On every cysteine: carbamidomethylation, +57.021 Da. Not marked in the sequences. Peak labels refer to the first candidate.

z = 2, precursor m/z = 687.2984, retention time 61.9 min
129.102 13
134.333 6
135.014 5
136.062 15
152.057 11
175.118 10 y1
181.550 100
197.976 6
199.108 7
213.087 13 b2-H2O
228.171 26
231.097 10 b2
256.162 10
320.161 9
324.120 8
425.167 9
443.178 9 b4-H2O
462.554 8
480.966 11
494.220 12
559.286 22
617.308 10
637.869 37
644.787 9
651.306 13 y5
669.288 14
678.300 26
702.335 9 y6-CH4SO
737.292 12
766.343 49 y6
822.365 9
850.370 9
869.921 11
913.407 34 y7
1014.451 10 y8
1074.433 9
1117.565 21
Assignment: ETETFDM[Oxidation]ESLR (prob. 0.99)
Modified residues: oxidation on M7
Elemental formula: C56H88N14O24S
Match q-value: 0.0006
From protein: Serine/threonine-protein kinase TAO3 (Taok3, Q8BYC6)
Residues: 871-881
Species: Mus musculus
Precursor neutral mass: 1372.582 Da

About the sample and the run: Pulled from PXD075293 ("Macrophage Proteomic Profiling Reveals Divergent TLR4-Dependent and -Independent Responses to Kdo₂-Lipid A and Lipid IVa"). Taxonomy: Mus musculus. Immortalized mouse bone-marrow-derived macrophages were stimulated with hexa-acylated Kdo2-lipid A or tetra-acylated lipid IVa extracellularly, by transfection, or by Pam3CSK4 priming followed by transfection (non-canonical inflammasome stimulation), and profiled by label-free proteomics. These runs are a pilot comparing acyloxyacyl hydrolase (AOAH) knockout and wild-type macrophages under double stimulation with Kdo2-lipid A. Recorded for this sample: strain: immortalized bone-marrow-derived macrophages (iBMDM); material: cells; genotype: wild type; treatment: Pam3CSK4 priming then transfected Kdo2-lipid A (double stimulation); time: 6 h priming then 24 h transfection. Cleaved with trypsin. Setup: LTQ Orbitrap Elite, HCD.